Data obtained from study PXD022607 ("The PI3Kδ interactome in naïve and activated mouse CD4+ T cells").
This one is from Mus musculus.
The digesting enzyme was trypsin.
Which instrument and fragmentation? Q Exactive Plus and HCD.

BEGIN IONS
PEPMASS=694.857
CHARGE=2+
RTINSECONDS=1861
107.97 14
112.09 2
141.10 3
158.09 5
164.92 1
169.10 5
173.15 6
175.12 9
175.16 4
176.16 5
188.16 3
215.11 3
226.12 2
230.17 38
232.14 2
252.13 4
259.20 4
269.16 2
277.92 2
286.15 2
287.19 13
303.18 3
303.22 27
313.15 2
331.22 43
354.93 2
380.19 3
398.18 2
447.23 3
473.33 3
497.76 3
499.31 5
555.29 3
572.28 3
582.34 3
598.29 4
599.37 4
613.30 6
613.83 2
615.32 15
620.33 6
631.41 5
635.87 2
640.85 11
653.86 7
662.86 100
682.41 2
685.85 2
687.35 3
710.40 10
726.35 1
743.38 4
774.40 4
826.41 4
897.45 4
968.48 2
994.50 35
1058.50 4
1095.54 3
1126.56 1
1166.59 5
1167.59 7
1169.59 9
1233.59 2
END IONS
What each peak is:
m/z 175.12: y1
m/z 232.14: y2
m/z 303.18: y3
m/z 447.23: y5
m/z 615.32: y7
m/z 743.38: y8
m/z 1058.50: y11
m/z 331.22: b1
m/z 499.31: b3
m/z 774.40: b5
m/z 158.09: y1-NH3
m/z 215.11: y2-NH3
m/z 286.15: y3-NH3
m/z 598.29: y7-NH3
m/z 726.35: y8-NH3
m/z 826.41: y9-CH4SO
m/z 897.45: y10-CH4SO
m/z 994.50: y11-CH4SO
m/z 582.34: b4-CH4SO
m/z 710.40: b5-CH4SO
m/z 303.22: a1
m/z 662.86: precursor-CH4SO++
m/z 685.85: precursor-H2O++
m/z 226.12: internal PAG
m/z 313.15: internal PAGS
m/z 112.09: immonium R-NH3
m/z 230.17: intact tag
Proposed sequence: [+229.1629]-TPAM[+15.9949]QPAGSAGR
Est. probability: 0.99
Modified residues: a TMT 6/10/11-plex tag on the N-terminus and oxidation on M4; Elemental formula: C54[13C]4H98N17[15N]O19S; Share of listed intensity explained: 67%; Bonds covered: 8 of 11; Precursor neutral mass: 1387.699 Da